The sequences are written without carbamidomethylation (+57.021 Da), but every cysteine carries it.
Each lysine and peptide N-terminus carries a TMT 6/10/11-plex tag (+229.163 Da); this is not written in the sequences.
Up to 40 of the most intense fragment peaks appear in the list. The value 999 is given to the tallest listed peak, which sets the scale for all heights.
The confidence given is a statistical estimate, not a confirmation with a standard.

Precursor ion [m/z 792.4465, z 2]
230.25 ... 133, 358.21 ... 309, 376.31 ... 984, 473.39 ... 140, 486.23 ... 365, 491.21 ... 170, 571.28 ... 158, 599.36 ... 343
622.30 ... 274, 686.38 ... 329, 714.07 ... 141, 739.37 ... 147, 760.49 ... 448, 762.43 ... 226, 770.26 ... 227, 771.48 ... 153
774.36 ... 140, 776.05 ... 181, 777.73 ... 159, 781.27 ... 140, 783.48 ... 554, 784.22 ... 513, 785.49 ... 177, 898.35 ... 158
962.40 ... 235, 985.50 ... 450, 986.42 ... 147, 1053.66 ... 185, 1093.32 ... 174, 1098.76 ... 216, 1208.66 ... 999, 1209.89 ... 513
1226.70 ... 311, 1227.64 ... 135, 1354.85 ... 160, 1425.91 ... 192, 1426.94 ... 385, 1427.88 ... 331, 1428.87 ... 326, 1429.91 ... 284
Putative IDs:
#1 QQLSLYMDK (prob. 0.99)
Mods: only the fixed ones; Theoretical neutral mass: 1582.8795 Da; Precursor error: -0.6 ppm; Explained intensity: 54%; Backbone bonds with an ion: 8 of 8; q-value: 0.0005; From protein: Gamma-taxilin (TXLNG, Q9NUQ3); Residues: 352-360; Protein's organism: Homo sapiens; Observed mass: 1582.878 Da; Residues the ladder does not order: none
Labelled peaks:
358.21: b1
376.31: y1
486.23: b2
491.21: y2
571.28: a3
599.36: b3
622.30: y3
686.38: b4
783.48: precursor-18(2+)
785.49: y4
898.35: y5
962.40: b6
985.50: y6
986.42: y6 13C
1098.76: y7
1208.66: b8
1226.70: y8
1227.64: y8 13C

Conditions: The sample was sourced from Homo sapiens. Sample details: material: cells (streptavidin-enriched proximity-labeled proteins); genotype: doxycycline-inducible AT1R-APEX overexpression; extract: biotin-streptavidin enrichment; method: TMT multiplexed labeling, Orbitrap. Peptides were generated by digestion with trypsin. For these spectra the fragmentation method was CID. Fragment tolerance: 0.5 m/z.